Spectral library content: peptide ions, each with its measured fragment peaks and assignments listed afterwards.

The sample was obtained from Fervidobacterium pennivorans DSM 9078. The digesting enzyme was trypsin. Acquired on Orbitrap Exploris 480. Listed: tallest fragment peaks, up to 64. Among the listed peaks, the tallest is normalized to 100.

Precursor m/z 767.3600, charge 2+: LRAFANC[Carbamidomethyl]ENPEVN
120.081	9	imm. F
129.102	7	?
133.043	4	imm. C(cam)
133.061	27	y1
147.113	2	?
172.072	4	?
175.119	2	?
191.119	2	internal-AF-CO
195.077	2	?
199.107	16	internal-PE-CO
212.103	6	internal-NP
215.102	5	y2-NH3
219.113	3	internal-AF
226.553	10	?
227.103	61	internal-PE
232.129	21	y2
244.093	2	internal-EN
253.166	4	b2-NH3
270.193	4	b2
275.082	3	internal-NC[Carbamidomethyl]
280.166	3	?
298.177	2	?
324.121	2	?
326.171	17	internal-PEV
341.144	5	internal-ENP
404.125	5	internal-NC[Carbamidomethyl]E
417.208	3	b7 2+
440.212	5	y4-H2O
441.199	5	y4-NH3
458.224	16	y4
481.731	3	b8 2+
488.296	5	b4
516.238	4	?
530.241	5	b9-NH3 2+
538.751	10	b9 2+
559.333	7	b5
587.277	6	b10 2+
598.335	3	?
629.287	2	?
643.286	5	b11-NH3 2+
651.803	2	b11 2+
673.378	12	b6
703.390	5	?
758.363	5	?
805.421	3	?
833.407	7	b7
871.444	5	?
934.454	9	a8
962.451	27	b8
964.441	3	?
979.476	3	?
1000.491	4	?
1031.464	4	?
1032.484	3	?
1048.497	17	a9
1058.487	2	b9-H2O
1059.470	12	b9-NH3
1076.493	100	b9
1129.539	3	?
1216.556	5	?
1274.593	12	a11
1285.567	3	b11-NH3
1302.588	37	b11
1401.678	3	?
Match confidence: confident, 99%

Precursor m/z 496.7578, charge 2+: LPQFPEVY
120.081	14	imm. F
123.044	8	?
129.102	9	?
130.086	2	?
136.075	84	imm. Y
147.044	5	?
147.113	5	?
157.133	2	?
159.092	3	?
165.054	69	?
175.119	3	?
182.081	100	y1
183.112	2	?
183.149	5	a2
198.124	2	internal-PQ-CO
199.108	3	internal-PE-CO
199.180	3	?
201.123	3	?
211.144	5	b2
215.139	2	?
226.118	29	internal-PQ
226.536	6	?
226.566	8	?
227.101	15	internal-PE
242.150	2	?
243.144	3	?
245.129	2	internal-FP
248.139	2	internal-QF-CO
276.134	4	internal-QF
281.150	8	y2
292.163	2	?
298.176	2	?
321.190	4	b3-H2O
326.170	11	internal-PEV
339.202	14	b3
340.199	3	?
345.192	3	?
356.160	3	internal-FPE-H2O
365.137	5	?
373.187	28	internal-PQF
374.172	8	internal-FPE
383.149	7	?
393.251	3	?
439.254	3	?
445.244	2	?
458.275	14	a4
470.238	2	internal-PQFP
473.238	3	internal-FPEV
486.271	32	b4
540.318	5	?
541.311	3	?
570.298	2	?
571.289	2	?
583.320	4	b5
586.325	2	?
599.281	9	internal-PQFPE
670.360	4	?
684.372	8	a6
698.352	4	internal-PQFPEV
712.366	30	b6
766.422	2	?
783.441	7	a7
808.401	2	?
811.434	3	b7
Match confidence: confident, 98%